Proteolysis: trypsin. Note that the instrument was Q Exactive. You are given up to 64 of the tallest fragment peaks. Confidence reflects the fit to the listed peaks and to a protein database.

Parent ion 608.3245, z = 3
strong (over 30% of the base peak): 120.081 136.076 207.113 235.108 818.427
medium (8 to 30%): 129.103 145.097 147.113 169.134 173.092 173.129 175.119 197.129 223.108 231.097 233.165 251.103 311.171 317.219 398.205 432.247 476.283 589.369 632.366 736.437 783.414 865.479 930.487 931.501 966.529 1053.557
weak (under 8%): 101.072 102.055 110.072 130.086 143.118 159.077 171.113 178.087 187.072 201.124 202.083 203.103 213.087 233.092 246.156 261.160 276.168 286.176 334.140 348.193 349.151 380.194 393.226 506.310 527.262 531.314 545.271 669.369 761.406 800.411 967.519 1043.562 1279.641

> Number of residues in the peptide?
It has 17 residues.

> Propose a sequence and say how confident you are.
1. AYLPVNSFLGETVDGIK 99%

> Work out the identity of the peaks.
| m/z | ion |
|---|---|
| 147.11 | y1 |
| 317.22 | y3 |
| 432.25 | y4 |
| 531.31 | y5 |
| 632.37 | y6 |
| 761.41 | y7 |
| 818.43 | y8 |
| 931.50 | y9 |
| 235.11 | b2 |
| 348.19 | b3 |
| 129.10 | y1-18 |
| 130.09 | y1-17 |
| 800.41 | y8-18 |
| 207.11 | a2 |
| 143.12 | internal LG-28 |
| 159.08 | internal GE-28 |
| 169.13 | internal PV-28 |
| 171.11 | internal LG |
| 173.13 | internal TV-28 |
| 187.07 | internal GE |
| 197.13 | internal PV |
| 201.12 | internal TV |
| 202.08 | internal NS |
| 203.10 | internal ET-28 |
| 213.09 | internal ET-18 |
| 231.10 | internal ET |
| 233.17 | internal FL-28 |
| 261.16 | internal FL |
| 311.17 | internal PVN |
| 349.15 | internal NSF |
| 398.21 | internal PVNS |
| 545.27 | internal PVNSF |
| 102.06 | imm(E) |
| 120.08 | imm(F) |
| 136.08 | imm(Y) |

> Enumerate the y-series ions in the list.
y1, y3, y4, y5, y6, y7, y8 and y9.

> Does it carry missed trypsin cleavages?
The peptide contains none.

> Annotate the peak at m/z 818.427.
For m/z 818.427, the assignment is y8: the last 8 residues (GETVDGIK), charge 1+.

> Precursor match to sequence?
A theoretical m/z of 608.3244 puts the error at +0.2 ppm.